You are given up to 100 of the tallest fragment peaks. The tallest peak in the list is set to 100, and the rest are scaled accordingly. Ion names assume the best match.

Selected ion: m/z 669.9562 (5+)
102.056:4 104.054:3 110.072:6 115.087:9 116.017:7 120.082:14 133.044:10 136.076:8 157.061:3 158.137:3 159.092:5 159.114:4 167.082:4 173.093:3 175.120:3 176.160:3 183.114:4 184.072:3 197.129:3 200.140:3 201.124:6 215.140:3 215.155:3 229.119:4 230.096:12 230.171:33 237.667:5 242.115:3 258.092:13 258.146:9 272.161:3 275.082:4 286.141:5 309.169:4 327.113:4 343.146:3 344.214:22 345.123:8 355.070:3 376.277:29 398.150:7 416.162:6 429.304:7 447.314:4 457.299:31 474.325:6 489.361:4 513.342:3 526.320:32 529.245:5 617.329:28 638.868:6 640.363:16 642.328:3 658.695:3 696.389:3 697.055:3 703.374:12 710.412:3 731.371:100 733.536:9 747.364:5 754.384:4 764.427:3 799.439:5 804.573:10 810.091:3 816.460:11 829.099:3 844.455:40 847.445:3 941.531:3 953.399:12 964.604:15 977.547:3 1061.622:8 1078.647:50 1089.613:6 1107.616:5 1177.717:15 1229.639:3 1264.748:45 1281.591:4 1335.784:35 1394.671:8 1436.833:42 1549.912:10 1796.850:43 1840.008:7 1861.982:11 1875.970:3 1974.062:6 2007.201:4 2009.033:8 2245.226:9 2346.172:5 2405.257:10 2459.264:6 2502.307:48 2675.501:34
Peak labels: 376.277 -> y1 +K(+229.16), 733.536 -> y2 +K(+229.16), 804.573 -> y3 +A, 964.604 -> y4 +C(+57.02), 1078.647 -> y5 +N, 1177.717 -> y6 +V, 1264.748 -> y7 +S, 1335.784 -> y8 +A, 1436.833 -> y9 +T, 1549.912 -> y10 +I, 1974.062 -> y14, 658.695 -> y14+++, 696.389 -> y15+++ +L, 2245.226 -> y17 +SA, 2405.257 -> y18 +C(+57.02), 2502.307 -> y19 +P, 344.214 -> b1 +(+229.16)-N, 457.299 -> b2 +L, 617.329 -> b3 +C(+57.02), 731.371 -> b4 +N, 844.455 -> b5 +I, 1796.850 -> b14, 1061.622 -> y5-NH3, 710.412 -> y9-NH3++, 429.304 -> a2, 703.374 -> a4, 816.460 -> a5, 173.093 -> internal TA, 183.114 -> internal LS-H2O, 197.129 -> internal IT-H2O, 201.124 -> internal LS, 215.140 -> internal IT, 230.096 -> internal PC(+57.02)-CO, 258.092 -> internal PC(+57.02), 258.146 -> internal ASV, 272.161 -> internal SAL, 275.082 -> internal C(+57.02)N, 327.113 -> internal PC(+57.02)S-H2O, 345.123 -> internal PC(+57.02)S, 416.162 -> internal PC(+57.02)SA, 529.245 -> internal PC(+57.02)SAL, 642.328 -> internal PC(+57.02)SALL, 133.044 -> imm C(cam), 230.171 -> cleaved tag
Shortlist:
#1 (+229.16)-NLC(+57.02)NIPC(+57.02)SALLSSDITASVNC(+57.02)AK(+229.16)K(+229.16) with a sodium ion in place of a proton (+21.982 Da) (unlocalised) (0.90)
Neutral mass: 3344.745 Da

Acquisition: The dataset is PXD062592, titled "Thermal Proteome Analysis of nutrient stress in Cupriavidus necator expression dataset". The sample derives from Cupriavidus necator H16. The enzyme used for digestion was trypsin. Spectra were acquired on Q Exactive. Where isotope peaks gave a fragment's charge, it was converted to its singly charged m/z.